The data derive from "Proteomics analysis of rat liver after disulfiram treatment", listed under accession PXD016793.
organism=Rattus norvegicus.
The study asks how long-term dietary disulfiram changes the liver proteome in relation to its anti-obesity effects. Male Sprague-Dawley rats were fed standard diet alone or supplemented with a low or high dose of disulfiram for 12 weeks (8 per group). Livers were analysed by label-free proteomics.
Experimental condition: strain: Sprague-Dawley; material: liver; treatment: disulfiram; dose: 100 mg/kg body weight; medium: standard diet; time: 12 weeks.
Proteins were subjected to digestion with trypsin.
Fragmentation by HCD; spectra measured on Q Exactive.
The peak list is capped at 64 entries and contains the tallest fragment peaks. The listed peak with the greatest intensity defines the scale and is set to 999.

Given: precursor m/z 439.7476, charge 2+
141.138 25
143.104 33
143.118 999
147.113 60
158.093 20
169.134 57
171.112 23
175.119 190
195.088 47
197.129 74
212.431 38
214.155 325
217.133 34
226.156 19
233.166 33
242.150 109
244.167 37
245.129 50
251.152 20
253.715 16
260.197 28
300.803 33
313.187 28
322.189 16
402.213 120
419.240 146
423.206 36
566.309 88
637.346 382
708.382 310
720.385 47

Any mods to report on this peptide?
Yes, it is modified: carbamidomethylation on the N-terminus.

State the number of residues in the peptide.
It contains 7 residues.

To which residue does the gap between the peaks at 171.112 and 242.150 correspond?
It works out to 71.038, which fits alanine (A) (residue mass 71.037).

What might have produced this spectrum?
- [Carbamidomethyl]-LAAFPFR: 85%

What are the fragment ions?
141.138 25 n/a
143.104 33 n/a
143.118 999 a1
147.113 60 n/a
158.093 20 y1-NH3
169.134 57 n/a
171.112 23 b1
175.119 190 y1
195.088 47 n/a
197.129 74 n/a
212.431 38 n/a
214.155 325 a2
217.133 34 internal FP-CO
226.156 19 n/a
233.166 33 n/a
242.150 109 b2
244.167 37 n/a
245.129 50 internal FP
251.152 20 n/a
253.715 16 n/a
260.197 28 n/a
300.803 33 n/a
313.187 28 b3
322.189 16 y2
402.213 120 y3-NH3
419.240 146 y3
423.206 36 n/a
566.309 88 y4
637.346 382 y5
708.382 310 y6
720.385 47 n/a